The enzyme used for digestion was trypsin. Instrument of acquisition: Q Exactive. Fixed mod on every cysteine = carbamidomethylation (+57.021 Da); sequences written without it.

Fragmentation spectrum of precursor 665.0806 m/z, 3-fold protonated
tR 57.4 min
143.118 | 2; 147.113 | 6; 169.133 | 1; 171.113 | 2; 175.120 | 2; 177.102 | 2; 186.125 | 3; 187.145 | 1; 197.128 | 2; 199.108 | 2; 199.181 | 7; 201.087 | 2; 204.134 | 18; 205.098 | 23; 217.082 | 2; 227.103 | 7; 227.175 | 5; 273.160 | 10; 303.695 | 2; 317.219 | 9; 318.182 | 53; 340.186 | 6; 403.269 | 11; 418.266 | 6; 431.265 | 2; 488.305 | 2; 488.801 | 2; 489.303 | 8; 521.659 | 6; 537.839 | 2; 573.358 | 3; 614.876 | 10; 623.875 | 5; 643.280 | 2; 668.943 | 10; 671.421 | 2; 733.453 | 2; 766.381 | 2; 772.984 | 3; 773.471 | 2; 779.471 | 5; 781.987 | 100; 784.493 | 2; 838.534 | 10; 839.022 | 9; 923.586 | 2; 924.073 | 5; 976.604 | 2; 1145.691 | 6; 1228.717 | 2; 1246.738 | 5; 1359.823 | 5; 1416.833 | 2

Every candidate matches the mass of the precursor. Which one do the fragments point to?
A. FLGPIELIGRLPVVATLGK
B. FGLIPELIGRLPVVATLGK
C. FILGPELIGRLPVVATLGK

Option: B; peptide: FGLIPELIGRLPVVATLGK.

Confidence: 99%
Interpreted peaks:
y15^2	781.987
b3	318.182
b2	205.098
y2	204.134
a4	403.269
y13^2	668.943
y16^2	838.534
y3	317.219
y5	489.303
int. LI-28	199.181
int. PE	227.103
int. IPE	340.186
y4	418.266
y1	147.113
b18^2	924.073
int. LI	227.175
b15-18^2	779.471
y15-18^2	772.984
y2-18	186.125
y15-17^2	773.471
int. PE-28	199.108
int. PV	197.128
y8	784.493
int. GL-28	143.118
int. GL	171.113
y14^2	733.453
b4	431.265
y18^2	923.586
a2	177.102
int. PV-28	169.133